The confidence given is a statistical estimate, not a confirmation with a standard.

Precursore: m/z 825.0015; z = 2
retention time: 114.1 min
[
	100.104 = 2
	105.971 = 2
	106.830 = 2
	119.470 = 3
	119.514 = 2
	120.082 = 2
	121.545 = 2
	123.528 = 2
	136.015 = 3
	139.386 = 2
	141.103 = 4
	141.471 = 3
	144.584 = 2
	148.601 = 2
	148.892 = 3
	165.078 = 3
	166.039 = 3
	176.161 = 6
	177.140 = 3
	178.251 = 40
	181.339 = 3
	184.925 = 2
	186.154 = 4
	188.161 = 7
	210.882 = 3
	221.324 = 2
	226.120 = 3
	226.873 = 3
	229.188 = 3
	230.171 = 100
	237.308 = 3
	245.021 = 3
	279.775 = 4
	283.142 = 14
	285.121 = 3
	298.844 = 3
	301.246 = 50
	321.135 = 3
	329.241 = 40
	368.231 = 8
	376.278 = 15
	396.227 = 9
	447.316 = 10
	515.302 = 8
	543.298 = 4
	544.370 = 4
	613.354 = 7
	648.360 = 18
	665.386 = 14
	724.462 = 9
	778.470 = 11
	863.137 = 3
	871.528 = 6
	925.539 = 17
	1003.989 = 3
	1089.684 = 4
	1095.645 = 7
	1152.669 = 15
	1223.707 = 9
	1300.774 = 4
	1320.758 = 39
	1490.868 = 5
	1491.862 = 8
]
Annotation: {"y1 +K[TMT6plex]": 376.278, "y2 +A": 447.316, "y3 +W[Dioxidation]": 665.386, "y4 +L": 778.470, "y5 +F": 925.539, "y7 +GL": 1095.645, "y8 +G": 1152.669, "y9 +A": 1223.707, "y10 +P": 1320.758, "b1 +[TMT6plex]-V": 329.241, "b6": 724.462, "b7 +F": 871.528, "y3-NH3": 648.360, "a1": 301.246, "int. PAG": 226.120, "int. PAGG": 283.142, "int. PAGGL": 396.227, "int. PAGGLF": 543.298, "F immonium": 120.082, "whole tag": 230.171}
Best hit: [TMT6plex]-VPAGGLFLW[Dioxidation]AK[TMT6plex] (confidence 90%)
Formula: C74[13C]8H127N15[15N]2O18 | Intensity explained: 67% | Cleavages seen: 9 of 10 | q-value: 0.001 | Taxon: Desulfitobacterium hafniense | Measured neutral mass: 1647.988 Da

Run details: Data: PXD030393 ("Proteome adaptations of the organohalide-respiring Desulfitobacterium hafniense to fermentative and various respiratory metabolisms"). Species sampled: Desulfitobacterium hafniense DCB-2. The sample: strain: DCB-2; material: cells; extract: OFF-Gel peptide fraction; fraction: 12. The protease used was trypsin. Tandem mass spectra were obtained on Orbitrap Fusion Lumos by means of HCD fragmentation.